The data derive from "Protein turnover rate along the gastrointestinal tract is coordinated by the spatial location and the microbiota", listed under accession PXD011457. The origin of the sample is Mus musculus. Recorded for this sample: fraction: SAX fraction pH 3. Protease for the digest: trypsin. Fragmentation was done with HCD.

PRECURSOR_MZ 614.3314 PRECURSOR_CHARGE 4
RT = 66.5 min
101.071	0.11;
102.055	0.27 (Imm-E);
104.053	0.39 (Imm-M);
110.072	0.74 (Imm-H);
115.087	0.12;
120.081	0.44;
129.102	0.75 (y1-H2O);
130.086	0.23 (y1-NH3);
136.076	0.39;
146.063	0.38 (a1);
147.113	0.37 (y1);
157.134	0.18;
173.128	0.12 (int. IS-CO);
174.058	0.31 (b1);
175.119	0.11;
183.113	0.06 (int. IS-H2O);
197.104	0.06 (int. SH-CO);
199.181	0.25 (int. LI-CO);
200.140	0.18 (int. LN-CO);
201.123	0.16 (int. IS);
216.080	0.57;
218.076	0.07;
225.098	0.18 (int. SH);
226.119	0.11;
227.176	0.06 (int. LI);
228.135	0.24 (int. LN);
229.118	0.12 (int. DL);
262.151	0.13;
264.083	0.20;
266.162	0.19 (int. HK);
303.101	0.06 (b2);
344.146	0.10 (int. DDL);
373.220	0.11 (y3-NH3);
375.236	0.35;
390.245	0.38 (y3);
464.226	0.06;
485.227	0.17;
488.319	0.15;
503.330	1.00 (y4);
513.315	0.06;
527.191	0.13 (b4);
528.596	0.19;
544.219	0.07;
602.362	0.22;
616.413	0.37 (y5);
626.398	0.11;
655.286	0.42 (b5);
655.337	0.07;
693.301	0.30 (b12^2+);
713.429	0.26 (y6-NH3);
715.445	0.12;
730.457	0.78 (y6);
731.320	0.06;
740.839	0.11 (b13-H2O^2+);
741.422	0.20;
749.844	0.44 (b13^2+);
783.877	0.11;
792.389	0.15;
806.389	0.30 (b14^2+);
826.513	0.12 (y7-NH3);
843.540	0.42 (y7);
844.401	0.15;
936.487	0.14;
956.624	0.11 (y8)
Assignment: (+42.01)-MESHKPSTSKDDLILNIISRK
ID confidence: 99%
Modifications: acetylation on the N-terminus
Chemical formula: C105H180N30O35S
Matched intensity: 69%
Cleavages seen: 12 of 20
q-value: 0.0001
Observed mass: 2453.296 Da
Residues the ladder does not order: S3-H4, P6-D12, S19-R20